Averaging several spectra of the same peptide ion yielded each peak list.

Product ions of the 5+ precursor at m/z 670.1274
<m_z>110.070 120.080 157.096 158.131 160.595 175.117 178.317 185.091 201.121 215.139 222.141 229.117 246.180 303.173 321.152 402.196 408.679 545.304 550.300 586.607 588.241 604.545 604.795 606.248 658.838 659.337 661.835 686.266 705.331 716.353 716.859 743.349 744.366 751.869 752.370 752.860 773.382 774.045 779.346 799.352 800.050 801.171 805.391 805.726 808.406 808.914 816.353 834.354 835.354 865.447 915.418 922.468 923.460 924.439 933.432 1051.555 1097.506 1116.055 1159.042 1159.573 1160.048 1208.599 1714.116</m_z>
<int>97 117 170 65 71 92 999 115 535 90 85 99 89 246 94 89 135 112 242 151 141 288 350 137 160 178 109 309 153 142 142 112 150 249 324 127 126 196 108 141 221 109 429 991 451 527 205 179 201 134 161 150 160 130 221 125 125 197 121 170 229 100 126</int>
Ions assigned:
175.117: y_1 +R
303.173: y_2 +Q
545.304: y_4 +IE
1051.555: y_9
658.838: y_11++ +HQ
716.353: y_12++ +D
751.869: y_13++ +A
808.406: y_14++ +I
922.468: y_16++ +DI
1159.042: y_22++
805.391: y_23+++ +P
229.117: b_2 +DI
834.354: b_8
933.432: b_9 +V
816.353: b_8-H2O
408.679: b_8-H2O++
915.418: b_9-H2O
743.349: b_16-H2O++
201.121: a_2
110.070: H immonium
659.337: y_11++ 13C
716.859: y_12++ 13C
752.370: y_13++ 13C
752.860: y_13++ 13C2
805.726: y_23+++ 13C
808.914: y_14++ 13C
Candidate: DIGKGM[Oxidation]ESVPSGGGSQDIIADHQGHQAIIEQR - 90%
Explained intensity: 49% | Cleavages seen: 13 of 31 | From protein: Protein TraG (traG, P33790) | Position in protein: 816-847 | Order taken from the database: D1-I2, G3-S8, S11-Q16, D17-I18, H22-Q23, G24-I28, I29-E30

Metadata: Species of origin: Escherichia coli. Fragmentation technique: HCD.